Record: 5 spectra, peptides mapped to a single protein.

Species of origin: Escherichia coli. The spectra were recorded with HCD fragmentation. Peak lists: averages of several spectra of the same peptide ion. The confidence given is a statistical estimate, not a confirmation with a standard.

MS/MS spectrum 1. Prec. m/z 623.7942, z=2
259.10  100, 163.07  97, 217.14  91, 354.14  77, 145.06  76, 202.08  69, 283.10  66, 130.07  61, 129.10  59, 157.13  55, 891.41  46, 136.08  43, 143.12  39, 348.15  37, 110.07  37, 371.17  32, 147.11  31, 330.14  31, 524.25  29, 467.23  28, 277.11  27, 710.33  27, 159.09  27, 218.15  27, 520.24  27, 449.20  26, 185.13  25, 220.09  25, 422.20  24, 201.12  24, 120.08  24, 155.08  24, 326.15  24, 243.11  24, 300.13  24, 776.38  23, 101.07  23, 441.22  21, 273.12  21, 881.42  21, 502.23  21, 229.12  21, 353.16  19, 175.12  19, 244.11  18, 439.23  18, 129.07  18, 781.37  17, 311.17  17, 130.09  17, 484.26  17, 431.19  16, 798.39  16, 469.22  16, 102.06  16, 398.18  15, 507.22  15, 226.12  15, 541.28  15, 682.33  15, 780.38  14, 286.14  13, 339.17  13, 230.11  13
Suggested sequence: QGNALGWATAGGSG 0.99
Annotated peaks: a1 101.07, int. AG 129.07, y2-H2O 145.06, int. AL-CO 157.13, W immonium 159.09, y2 163.07, int. AL 185.13, y3-H2O 202.08, y3 220.09, int. TAG 230.11, int. GNA 243.11, int. GW 244.11, y4-H2O 259.10, int. AGGS 273.12, y4 277.11, b3-NH3 283.10, b3 300.13, y5-H2O 330.14, y5 348.15, b4-H2O 353.16, b4-NH3 354.14, b4 371.17, y6-H2O 431.19, y6 449.20, b5-NH3 467.23, b5 484.26, y7-H2O 502.23, y7 520.24, b6-NH3 524.25, b6 541.28, b7-NH3 710.33, b8-H2O 780.38, b8-NH3 781.37, b8 798.39, b9-H2O 881.42

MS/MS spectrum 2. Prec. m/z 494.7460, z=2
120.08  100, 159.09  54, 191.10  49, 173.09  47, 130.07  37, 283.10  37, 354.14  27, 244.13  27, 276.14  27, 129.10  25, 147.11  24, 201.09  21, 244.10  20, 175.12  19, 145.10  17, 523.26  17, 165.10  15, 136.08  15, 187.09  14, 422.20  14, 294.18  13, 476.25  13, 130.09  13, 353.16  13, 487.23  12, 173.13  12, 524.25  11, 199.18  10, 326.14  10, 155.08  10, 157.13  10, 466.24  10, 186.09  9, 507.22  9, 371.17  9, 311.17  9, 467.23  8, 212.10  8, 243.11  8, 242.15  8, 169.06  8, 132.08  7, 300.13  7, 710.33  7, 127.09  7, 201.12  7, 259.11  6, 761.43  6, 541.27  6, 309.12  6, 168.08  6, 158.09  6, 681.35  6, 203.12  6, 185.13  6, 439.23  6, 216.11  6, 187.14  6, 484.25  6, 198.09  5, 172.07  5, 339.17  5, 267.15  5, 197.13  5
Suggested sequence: QGNALGWATA 0.99
Annotated peaks: a2 158.09, W immonium 159.09, b2-H2O 168.08, b2-NH3 169.06, y2-H2O 173.09, b2 186.09, y2 191.10, int. ALG 242.15, int. GNA 243.11, y3-H2O 244.13, b3-NH3 283.10, b3 300.13, b4-H2O 353.16, b4-NH3 354.14, b4 371.17, b5-H2O 466.24, b5-NH3 467.23, b5 484.25, y5-H2O 487.23, b6-H2O 523.26, b6-NH3 524.25, b6 541.27, b7-NH3 710.33

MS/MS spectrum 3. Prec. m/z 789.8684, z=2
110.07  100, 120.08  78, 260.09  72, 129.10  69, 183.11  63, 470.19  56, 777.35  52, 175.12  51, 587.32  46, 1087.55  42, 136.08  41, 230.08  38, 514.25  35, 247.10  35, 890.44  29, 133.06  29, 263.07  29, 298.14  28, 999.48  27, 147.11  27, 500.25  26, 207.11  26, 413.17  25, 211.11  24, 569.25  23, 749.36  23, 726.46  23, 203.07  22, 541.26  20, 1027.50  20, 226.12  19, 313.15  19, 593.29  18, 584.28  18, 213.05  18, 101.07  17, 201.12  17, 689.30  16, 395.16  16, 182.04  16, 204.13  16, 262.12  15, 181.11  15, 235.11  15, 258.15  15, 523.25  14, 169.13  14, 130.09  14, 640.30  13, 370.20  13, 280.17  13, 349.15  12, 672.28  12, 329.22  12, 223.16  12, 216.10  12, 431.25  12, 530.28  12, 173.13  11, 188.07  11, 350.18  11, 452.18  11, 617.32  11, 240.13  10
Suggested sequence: Q[Gln->pyro-Glu]VSDGVAHIHASFNN 0.99
Annotated peaks: H immonium 110.07, F immonium 120.08, y1 133.06, a2 183.11, int. SD 203.07, int. SF-CO 207.11, b2 211.11, y2-NH3 230.08, int. SF 235.11, y2 247.10, int. SDG 260.09, int. FN 262.12, b3 298.14, int. SFN 349.15, b4-H2O 395.16, b4 413.17, b5-H2O 452.18, b5 470.19, b10^2 514.25, a6 541.26, b6 569.25, b12-H2O^2 584.28, b12^2 593.29, b7 640.30, y6-NH3 672.28, y6 689.30, a8 749.36, b8 777.35, b9 890.44, b10 1027.50

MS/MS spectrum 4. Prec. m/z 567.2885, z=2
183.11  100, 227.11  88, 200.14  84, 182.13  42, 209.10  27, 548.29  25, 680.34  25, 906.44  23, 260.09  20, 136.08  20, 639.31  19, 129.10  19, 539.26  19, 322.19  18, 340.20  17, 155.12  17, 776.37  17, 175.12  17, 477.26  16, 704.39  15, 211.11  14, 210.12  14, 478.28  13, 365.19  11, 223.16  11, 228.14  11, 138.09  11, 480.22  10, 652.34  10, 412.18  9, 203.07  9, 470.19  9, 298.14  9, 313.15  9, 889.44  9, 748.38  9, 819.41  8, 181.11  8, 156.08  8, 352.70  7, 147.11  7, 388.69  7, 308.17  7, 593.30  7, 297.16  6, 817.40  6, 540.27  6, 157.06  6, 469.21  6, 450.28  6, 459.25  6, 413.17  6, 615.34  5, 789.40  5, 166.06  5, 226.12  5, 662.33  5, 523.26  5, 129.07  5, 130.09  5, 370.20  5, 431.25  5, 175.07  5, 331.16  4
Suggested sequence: QVSDGVAHIHA 0.99
Annotated peaks: int. SD-CO 175.07, a2 200.14, int. SD 203.07, y2-H2O 209.10, b2-H2O 210.12, b2-NH3 211.11, y2 227.11, b2 228.14, int. SDG 260.09, b3-H2O 297.16, b3-NH3 298.14, int. VAH 308.17, y3-H2O 322.19, y3 340.20, y7^2 352.70, int. GVAH 365.19, b8-H2O^2 388.69, b4-H2O 412.18, b4-NH3 413.17, y4-H2O 459.25, b5-H2O 469.21, b5-NH3 470.19, y4 477.26, y5 548.29, b7-H2O 639.31, y7 704.39, b8-H2O 776.37, y8 819.41, y9 906.44

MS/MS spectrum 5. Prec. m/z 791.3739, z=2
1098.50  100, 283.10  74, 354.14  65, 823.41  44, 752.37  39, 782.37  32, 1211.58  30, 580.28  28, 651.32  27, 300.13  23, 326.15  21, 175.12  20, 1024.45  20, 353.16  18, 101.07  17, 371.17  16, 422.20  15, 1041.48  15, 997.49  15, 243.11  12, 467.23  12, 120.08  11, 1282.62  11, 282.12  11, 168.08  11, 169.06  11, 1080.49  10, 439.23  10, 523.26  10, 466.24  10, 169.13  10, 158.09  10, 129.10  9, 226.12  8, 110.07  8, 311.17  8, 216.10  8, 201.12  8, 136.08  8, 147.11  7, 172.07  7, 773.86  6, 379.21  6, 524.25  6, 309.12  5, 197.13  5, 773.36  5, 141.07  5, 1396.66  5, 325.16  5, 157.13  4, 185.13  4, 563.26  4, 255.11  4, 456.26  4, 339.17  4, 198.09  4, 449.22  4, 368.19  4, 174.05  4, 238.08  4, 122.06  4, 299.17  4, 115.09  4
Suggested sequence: QGNALGW[Dioxidation]ATAGGSGFR 0.99
Annotated peaks: a1 101.07, F immonium 120.08, int. AL-CO 157.13, a2 158.09, b2-H2O 168.08, b2-NH3 169.06, int. GN 172.07, y1 175.12, int. AL 185.13, int. GNA 243.11, b3-H2O 282.12, b3-NH3 283.10, int. NAL 299.17, b3 300.13, b4-H2O 353.16, b4-NH3 354.14, b4 371.17, y3 379.21, y4-NH3 449.22, y4 466.24, b5-NH3 467.23, y5 523.26, b6-NH3 524.25, y6-NH3 563.26, y6 580.28, y7 651.32, y8 752.37, precursor-H2O^2 782.37, y9 823.41, y10-NH3 1024.45, y10 1041.48, y11-H2O 1080.49, y11 1098.50, y12 1211.58, y13 1282.62, y14 1396.66

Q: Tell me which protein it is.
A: Small ribosomal subunit protein uS11 (rpsK, P0A7R9).

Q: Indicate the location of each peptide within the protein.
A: QVSDGVAHIHA (15-25), QVSDGVAHIHASFNN (15-29), QGNALGWATA (38-47), QGNALGWATAGGSG (38-51), QGNALGWATAGGSGFR (38-53).

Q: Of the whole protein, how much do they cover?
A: 31/129 residues (24%).